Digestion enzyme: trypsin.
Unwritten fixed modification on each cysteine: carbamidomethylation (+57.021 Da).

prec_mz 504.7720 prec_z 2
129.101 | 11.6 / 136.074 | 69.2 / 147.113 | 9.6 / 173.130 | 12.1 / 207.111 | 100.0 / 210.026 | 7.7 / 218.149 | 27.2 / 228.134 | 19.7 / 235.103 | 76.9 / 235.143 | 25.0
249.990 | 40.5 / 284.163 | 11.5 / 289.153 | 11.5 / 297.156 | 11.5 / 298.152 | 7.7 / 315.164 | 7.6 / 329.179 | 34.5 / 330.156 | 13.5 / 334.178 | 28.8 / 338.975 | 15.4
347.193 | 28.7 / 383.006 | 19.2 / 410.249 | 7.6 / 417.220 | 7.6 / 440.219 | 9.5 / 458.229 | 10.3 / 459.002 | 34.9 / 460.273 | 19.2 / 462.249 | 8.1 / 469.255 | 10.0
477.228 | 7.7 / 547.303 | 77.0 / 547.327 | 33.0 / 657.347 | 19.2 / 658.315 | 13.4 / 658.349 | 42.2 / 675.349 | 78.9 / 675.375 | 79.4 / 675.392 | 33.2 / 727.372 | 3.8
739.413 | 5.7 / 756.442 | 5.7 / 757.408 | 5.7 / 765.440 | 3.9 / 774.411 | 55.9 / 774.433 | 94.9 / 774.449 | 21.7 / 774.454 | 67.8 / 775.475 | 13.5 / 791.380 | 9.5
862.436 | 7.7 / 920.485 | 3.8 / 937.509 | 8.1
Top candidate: AYVQSIEAK - very strong
Formula: C45H73N11O15
Calculated mass: 1007.5288 Da
Error: +0.7 ppm
Cleavages seen: 8 of 8
Neutral mass: 1007.529 Da
Order not shown by the fragments: none
Assigned peaks: a2 (207.111), y7 (774.433), y6 (675.375), y5 (547.303), b2 (235.103), imm. Y (136.074), y6-17 (658.349), y3-18 (329.179), b3 (334.178), y3 (347.193), y2 (218.149), VQ internal (228.134), y4 (460.273), y6-18 (657.347), y1-18 (129.101), VQS-18 internal (297.156), QSIE internal (458.229), y8^2 (469.255), y1 (147.113), b7 (791.380), y8 (937.509), b8 (862.436), VQS internal (315.164), y7-17 (757.408), y8-17 (920.485)